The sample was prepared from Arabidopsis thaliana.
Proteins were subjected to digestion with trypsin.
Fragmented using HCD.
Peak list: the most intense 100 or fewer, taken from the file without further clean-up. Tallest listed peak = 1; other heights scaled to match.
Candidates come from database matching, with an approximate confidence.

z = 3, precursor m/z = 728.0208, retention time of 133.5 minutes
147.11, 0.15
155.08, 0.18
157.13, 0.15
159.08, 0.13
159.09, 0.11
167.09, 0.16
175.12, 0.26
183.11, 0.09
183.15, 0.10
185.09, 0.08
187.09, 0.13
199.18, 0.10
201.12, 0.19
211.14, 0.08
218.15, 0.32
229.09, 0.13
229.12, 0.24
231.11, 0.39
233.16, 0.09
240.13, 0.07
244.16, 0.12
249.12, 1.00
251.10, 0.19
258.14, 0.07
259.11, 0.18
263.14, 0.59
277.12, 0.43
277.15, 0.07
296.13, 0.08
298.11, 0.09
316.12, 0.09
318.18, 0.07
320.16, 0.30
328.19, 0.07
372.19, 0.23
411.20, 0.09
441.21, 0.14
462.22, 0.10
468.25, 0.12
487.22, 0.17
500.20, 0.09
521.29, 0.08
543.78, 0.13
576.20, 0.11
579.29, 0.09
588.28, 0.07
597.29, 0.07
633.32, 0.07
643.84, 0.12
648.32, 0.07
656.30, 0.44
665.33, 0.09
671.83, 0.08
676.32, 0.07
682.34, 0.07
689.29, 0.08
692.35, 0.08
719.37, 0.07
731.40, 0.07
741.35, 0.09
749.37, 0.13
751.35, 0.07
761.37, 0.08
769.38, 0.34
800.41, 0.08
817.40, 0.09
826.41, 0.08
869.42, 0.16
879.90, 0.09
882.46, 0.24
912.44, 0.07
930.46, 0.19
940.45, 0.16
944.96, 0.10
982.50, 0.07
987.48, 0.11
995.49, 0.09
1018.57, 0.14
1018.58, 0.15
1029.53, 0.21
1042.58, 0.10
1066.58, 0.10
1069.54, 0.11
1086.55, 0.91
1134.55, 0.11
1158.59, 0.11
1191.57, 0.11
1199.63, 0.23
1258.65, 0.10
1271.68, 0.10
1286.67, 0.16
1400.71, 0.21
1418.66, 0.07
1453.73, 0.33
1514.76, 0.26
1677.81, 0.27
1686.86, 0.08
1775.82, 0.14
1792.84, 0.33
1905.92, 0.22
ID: EFLDYNNSIGFIIH(+57.02)EDAK
Assignment confidence: 90%
Modified residues: carbamidomethylation on H14 | Formula: C99H144N24O32 | Error: +1.2 ppm | Intensity explained: 52% | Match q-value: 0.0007 | Order not shown by the fragments: E1-F2
What each peak is: 249.12 a2+, 1086.55 y9+, 656.30 y5+, 277.12 b2+, 769.38 y6+, 1792.84 y15+, 218.15 y2+, 1677.81 y14+, 1514.76 y13+, 229.12 internal-LD, 882.46 y7+, 1199.63 y10+, 372.19 b3-H2O+, 1905.92 y16+, 1029.53 y8+, 1400.71 y12+, 201.12 y2-NH3+, 259.11 b2-H2O+, 487.22 b4-H2O+, 1286.67 y11+, 167.09 y3++, 147.11 y1+, 1775.82 y15-NH3+, 749.37 y13-NH3++, 543.78 y9++, 229.09 internal-NN, 643.84 y11++, 1069.54 y9-NH3+, 462.22 y4+, 944.96 y16-NH3++, 298.11 internal-NNS-H2O, 316.12 internal-NNS, 692.35 y12-NH3++, 258.14 internal-SIG, 318.18 internal-IGF, 240.13 internal-SIG-H2O